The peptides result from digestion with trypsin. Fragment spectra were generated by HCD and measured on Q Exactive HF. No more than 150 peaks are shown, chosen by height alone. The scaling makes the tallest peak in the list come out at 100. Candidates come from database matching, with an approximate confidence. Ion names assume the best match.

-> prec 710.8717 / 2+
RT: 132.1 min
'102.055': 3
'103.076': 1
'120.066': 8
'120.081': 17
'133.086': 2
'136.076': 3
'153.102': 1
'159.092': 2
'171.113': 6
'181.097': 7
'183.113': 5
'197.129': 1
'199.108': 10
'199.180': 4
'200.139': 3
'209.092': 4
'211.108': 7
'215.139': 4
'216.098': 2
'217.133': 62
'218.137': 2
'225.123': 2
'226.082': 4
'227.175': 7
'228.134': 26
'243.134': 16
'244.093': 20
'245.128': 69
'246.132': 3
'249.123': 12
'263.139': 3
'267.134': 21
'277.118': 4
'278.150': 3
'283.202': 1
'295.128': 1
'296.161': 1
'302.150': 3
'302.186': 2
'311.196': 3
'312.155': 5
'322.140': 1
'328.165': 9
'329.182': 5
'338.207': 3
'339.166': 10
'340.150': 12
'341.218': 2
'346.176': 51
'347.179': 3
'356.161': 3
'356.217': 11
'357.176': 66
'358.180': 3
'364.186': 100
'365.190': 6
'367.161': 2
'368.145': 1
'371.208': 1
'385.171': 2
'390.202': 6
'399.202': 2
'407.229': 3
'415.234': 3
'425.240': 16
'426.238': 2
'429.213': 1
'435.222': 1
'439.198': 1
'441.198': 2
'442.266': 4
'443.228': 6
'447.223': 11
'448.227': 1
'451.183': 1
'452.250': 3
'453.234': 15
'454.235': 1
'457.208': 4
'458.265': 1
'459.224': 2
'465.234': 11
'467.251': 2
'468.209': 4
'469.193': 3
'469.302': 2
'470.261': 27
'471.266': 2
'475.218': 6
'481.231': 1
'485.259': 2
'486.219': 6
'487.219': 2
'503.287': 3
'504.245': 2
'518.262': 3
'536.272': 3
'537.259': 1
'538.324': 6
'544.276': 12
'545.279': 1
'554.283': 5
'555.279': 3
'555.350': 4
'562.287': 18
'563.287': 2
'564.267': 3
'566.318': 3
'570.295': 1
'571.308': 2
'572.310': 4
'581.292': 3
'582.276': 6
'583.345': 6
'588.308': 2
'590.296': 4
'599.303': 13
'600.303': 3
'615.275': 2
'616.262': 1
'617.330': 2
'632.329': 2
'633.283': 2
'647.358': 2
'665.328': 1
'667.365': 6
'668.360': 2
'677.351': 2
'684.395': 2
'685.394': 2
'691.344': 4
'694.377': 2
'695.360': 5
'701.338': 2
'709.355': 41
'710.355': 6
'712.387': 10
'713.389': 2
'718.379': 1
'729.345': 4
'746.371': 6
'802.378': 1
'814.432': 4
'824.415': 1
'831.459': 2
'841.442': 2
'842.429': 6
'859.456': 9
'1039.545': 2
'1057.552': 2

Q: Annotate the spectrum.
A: 102.055 = y1-H2O, 120.066 = y1, 120.081 = immonium F, 171.113 = int(PT-CO), 181.097 = int(PT-H2O), 199.108 = int(PT), 199.180 = int(LL-CO), 200.139 = a2, 211.108 = b2-NH3, 215.139 = int(EL-CO), 216.098 = int(NE-CO), 217.133 = int(FP-CO), 218.137 = int(FP-CO)+i, 225.123 = int(EL-H2O), 226.082 = int(NE-H2O), 227.175 = int(LL), 228.134 = b2, 243.134 = int(EL), 244.093 = int(NE), 245.128 = int(FP), 246.132 = int(FP)+i, 249.123 = y2-H2O, 267.134 = y2, 277.118 = int(EF), 278.150 = int(PTP-H2O), 296.161 = int(PTP), 329.182 = a3, 338.207 = int(ELL-H2O), 339.166 = b3-H2O, 340.150 = b3-NH3, 346.176 = y3-H2O, 347.179 = y3-H2O+i, 356.217 = int(ELL), 357.176 = b3, 358.180 = b3+i, 364.186 = y3, 365.190 = y3+i, 390.202 = int(LEF), 442.266 = a4, 443.228 = int(FPTP), 447.223 = y4-H2O, 448.227 = y4-H2O+i, 452.250 = b4-H2O, 453.234 = b4-NH3, 454.235 = b4-NH3+i, 465.234 = y4, 470.261 = b4, 471.266 = b4+i, 475.218 = int(EFPT), 485.259 = int(ELLE), 503.287 = int(LLEF), 544.276 = y5-H2O, 545.279 = y5-H2O+i, 555.350 = a5, 562.287 = y5, 563.287 = y5+i, 566.318 = b5-NH3, 583.345 = b5, 691.344 = y6-H2O, 694.377 = b6-H2O, 695.360 = b6-NH3, 831.459 = a7, 841.442 = b7-H2O, 842.429 = b7-NH3, 859.456 = b7, 1039.545 = b9-H2O, 1057.552 = b9

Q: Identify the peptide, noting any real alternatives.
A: LNELLEFPTPFT
ID confidence: 98%

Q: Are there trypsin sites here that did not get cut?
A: No.

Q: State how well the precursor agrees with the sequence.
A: theoretical_mz=710.8716; error=+0.2 ppm.

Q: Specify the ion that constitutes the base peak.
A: The ion y3 gives the peak at m/z 364.186; it corresponds to the last 3 residues (PFT), charge 1+.

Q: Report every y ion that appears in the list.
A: y1, y2, y3, y4 and y5.